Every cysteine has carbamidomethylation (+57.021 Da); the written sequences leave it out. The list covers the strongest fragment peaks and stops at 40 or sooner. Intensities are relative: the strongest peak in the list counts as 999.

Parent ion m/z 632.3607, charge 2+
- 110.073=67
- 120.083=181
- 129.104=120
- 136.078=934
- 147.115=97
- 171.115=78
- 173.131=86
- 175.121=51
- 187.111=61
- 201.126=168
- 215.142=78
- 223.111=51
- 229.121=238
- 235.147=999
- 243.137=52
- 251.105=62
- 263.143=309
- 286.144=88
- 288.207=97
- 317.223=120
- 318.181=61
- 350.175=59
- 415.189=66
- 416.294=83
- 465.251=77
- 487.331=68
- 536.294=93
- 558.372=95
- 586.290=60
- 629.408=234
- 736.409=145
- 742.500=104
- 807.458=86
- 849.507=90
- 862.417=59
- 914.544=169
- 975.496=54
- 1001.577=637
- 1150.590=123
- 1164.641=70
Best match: VYSGDIAAAVGLK (99%)
Mods: none; Formula: C57H94N14O18; Mass error: +15.7 ppm; Matched intensity: 73%; Backbone bonds with an ion: 9 of 12
Assignments:
147.115 → y1
317.223 → y3
416.294 → y4
487.331 → y5
558.372 → y6
629.408 → y7
914.544 → y10
1001.577 → y11
1164.641 → y12
263.143 → b2
350.175 → b3
129.104 → y1-H2O
235.147 → a2
171.115 → int. AV
201.126 → int. DI-CO
223.111 → int. YS-CO
229.121 → int. DI
251.105 → int. YS
286.144 → int. GDI
136.078 → imm Y

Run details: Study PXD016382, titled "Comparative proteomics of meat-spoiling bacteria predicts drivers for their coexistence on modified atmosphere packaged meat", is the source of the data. Experimental condition: material: bacterial cells; medium: meat simulation medium; time: exponential growth phase. Cleavage enzyme: trypsin. Mass spectrometer: Q Exactive HF-X. Fragmentation method: HCD.